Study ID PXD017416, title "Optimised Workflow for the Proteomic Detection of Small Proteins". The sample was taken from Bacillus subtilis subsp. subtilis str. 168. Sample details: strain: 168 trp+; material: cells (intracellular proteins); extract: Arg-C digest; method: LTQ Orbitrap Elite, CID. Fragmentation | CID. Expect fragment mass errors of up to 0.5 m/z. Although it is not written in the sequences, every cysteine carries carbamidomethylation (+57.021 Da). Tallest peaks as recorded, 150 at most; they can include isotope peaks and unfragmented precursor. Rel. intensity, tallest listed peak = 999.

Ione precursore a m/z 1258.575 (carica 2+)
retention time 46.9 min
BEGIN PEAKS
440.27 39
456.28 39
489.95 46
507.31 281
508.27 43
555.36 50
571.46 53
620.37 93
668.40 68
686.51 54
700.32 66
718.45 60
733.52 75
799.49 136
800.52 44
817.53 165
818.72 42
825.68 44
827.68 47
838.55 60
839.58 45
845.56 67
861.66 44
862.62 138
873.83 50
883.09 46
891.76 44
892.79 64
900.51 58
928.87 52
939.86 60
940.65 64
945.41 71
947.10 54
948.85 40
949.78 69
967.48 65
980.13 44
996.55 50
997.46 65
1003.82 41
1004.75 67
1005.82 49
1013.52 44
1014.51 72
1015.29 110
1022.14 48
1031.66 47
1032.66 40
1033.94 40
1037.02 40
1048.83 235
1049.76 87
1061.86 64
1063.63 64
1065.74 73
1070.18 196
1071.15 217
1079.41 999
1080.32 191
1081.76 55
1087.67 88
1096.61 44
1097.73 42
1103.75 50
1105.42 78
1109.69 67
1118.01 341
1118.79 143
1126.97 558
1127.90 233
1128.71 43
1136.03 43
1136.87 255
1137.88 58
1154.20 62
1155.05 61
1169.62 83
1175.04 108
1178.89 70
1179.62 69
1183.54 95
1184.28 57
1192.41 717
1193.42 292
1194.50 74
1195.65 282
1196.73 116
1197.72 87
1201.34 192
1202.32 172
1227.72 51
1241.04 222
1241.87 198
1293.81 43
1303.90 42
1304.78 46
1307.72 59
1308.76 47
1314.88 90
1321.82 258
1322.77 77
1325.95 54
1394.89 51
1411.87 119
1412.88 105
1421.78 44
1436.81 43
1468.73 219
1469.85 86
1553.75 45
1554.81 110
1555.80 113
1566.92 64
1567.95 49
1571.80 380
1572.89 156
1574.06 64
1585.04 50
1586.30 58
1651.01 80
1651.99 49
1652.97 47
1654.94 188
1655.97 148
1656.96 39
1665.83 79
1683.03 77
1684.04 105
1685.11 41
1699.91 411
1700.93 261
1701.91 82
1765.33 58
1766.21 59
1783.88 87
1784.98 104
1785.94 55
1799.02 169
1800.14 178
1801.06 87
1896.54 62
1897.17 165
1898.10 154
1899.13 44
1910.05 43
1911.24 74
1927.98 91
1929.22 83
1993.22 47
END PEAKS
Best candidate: LMDGATEVKCSEFGEELIKNMD (0.99)
PTMs: only the fixed ones | Elemental formula: C105H170N26O39S3 | Monoisotopic mass: 2515.1281 Da | Explained intensity: 53% | Backbone bonds with an ion: 15 of 21 | Protein: Isocitrate dehydrogenase [NADP] (icd, P39126) | Protein positions: 402-423 | Observed mass: 2515.135 Da | Stretches of unproven order: L1-M2, G4-A5, S11-E12, G14-E15, K19-N20, M21-D22
Explained peaks: 507.31 (y4); 508.27 (y4 iso1); 571.46 (b6-H2O); 620.37 (y5); 700.32 (b7-H2O); 718.45 (b7); 733.52 (y6); 799.49 (b8-H2O); 800.52 (b8-H2O iso1); 817.53 (b8); 818.72 (b8 iso1); 845.56 (y7-NH3); 862.62 (y7); 1015.29 (y17++); 1031.66 (y9-NH3); 1048.83 (y9); 1049.76 (y9 iso1); 1079.41 (y19++); 1087.67 (b10-H2O); 1126.97 (b20++); 1136.87 (y20++); 1192.41 (b21++ or b11); 1195.65 (y10); 1196.73 (y10 iso1); 1304.78 (b12-NH3); 1307.72 (y11-NH3); 1308.76 (y11-NH3 iso1); 1321.82 (b12); 1322.77 (b12 iso1); 1411.87 (y12); 1412.88 (y12 iso1); 1468.73 (b13); 1469.85 (b13 iso1); 1553.75 (y13-H2O); 1554.81 (y13-NH3); 1555.80 (y13-NH3 iso1); 1571.80 (y13); 1572.89 (y13 iso1); 1654.94 (b15); 1655.97 (b15 iso1); 1699.91 (y14); 1700.93 (y14 iso1); 1783.88 (b16); 1784.98 (b16 iso1); 1799.02 (y15); 1800.14 (y15 iso1); 1897.17 (b17); 1898.10 (b17 iso1); 1910.05 (y16-H2O); 1927.98 (y16)